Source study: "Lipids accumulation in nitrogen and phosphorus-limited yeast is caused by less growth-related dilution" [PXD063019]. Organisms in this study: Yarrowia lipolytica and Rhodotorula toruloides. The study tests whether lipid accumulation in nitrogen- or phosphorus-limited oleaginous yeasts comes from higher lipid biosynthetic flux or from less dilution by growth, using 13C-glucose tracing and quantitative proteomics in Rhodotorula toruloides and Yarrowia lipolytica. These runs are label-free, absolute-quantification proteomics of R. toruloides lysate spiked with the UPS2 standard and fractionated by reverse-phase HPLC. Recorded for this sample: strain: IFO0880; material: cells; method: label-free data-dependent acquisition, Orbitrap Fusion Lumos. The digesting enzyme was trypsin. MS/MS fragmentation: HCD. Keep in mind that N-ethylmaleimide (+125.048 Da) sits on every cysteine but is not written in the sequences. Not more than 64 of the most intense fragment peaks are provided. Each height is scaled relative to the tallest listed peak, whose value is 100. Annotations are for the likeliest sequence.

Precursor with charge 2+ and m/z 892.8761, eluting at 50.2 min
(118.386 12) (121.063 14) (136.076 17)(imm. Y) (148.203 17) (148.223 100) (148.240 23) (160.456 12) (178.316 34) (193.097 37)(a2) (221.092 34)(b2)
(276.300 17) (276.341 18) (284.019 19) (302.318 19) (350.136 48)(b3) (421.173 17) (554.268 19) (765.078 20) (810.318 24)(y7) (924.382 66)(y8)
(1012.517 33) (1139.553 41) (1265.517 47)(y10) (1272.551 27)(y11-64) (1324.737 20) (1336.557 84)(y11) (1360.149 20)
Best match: GYEVACINGDM(ox)SQEK (confidence 90%)
Mods: oxidation on M11; Bond coverage: 6 of 14; Order not fixed by the main ion series: G1-Y2, C6-I7, G9-K15